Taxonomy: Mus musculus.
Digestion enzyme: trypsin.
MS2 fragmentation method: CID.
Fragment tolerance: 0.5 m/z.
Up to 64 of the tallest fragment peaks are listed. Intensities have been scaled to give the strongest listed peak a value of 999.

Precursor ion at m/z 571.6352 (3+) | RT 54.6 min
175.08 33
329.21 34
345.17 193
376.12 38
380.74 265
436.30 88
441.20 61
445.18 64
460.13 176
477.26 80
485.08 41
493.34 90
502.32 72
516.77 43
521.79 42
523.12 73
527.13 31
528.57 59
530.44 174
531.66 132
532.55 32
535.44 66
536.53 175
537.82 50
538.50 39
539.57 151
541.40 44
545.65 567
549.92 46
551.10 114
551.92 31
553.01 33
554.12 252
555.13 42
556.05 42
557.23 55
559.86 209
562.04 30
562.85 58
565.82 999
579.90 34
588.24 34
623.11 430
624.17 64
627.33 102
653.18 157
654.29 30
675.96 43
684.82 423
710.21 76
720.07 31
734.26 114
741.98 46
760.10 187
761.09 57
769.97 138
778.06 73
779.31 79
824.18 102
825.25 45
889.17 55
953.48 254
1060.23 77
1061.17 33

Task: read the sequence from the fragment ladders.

The precursor appears at m/z 571.6352 with charge 3+; its neutral mass is 1711.884 Da.

y series, C-terminal residue first, counted from water plus a proton (19.018):
y1 175.08: +156.06 = R
y3 345.17: +170.09 = perhaps A + V, or G + L/I (order unknown)
y4 460.13: +114.96 = D
y5 623.11: +162.98 = Y
y6 760.10: +136.99 = H
y7 889.17: +129.07 = E
y9 1060.23: +171.06 = perhaps G + N (order unknown)
Between the last y ion and the whole peptide (MH+): 652.66 = a gap, not read here

b ladder (N-terminus first), start = proton (1.007):
b2 441.20: +440.19 = perhaps N + P, after taking off the terminal +229.16 (order unknown)
b3 554.12: +112.92 = L/I
b4 653.18: +99.06 = V
b5 710.21: +57.03 = G
b6 824.18: +113.97 = N
b7 953.48: +129.30 = E

So far the sequence reads (440.19 Da)LVGNEHYD(170.09 Da)R, with masses in place of the unread parts. Leu and Ile weigh the same, so both are written L.

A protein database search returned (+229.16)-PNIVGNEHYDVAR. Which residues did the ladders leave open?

440.19 = (+229.16)-PN (calculated 440.259)
170.09 = VA (calculated 170.106)
The peptide's calculated mass is 1711.884 Da.

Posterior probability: 0.99
Explained peaks: 565.82 p-H2O 3+, 545.65 b(8) 2+, 623.11 y(5), 684.82 b(10) 2+, 380.74 y(6) 2+, 953.48 b(7), 554.12 b(3), 345.17 y(3), 760.10 y(6), 460.13 y(4), 536.53 b(8)-H2O 2+, 530.44 y(9) 2+, 653.18 b(4), 769.97 b(12) 2+, 734.26 b(11) 2+, 627.33 b(9) 2+, 824.18 b(6), 436.30 y(7)-H2O 2+, 477.26 b(7) 2+, 1060.23 y(9), 710.21 b(5), 502.32 y(8) 2+, 624.17 y(5) 13C, 445.18 y(7) 2+, 441.20 b(2), 761.09 y(6) 13C, 889.17 y(7), 825.25 b(6) 13C, 555.13 b(3) 13C, 175.08 y(1), 1061.17 y(9) 13C, 654.29 b(4) 13C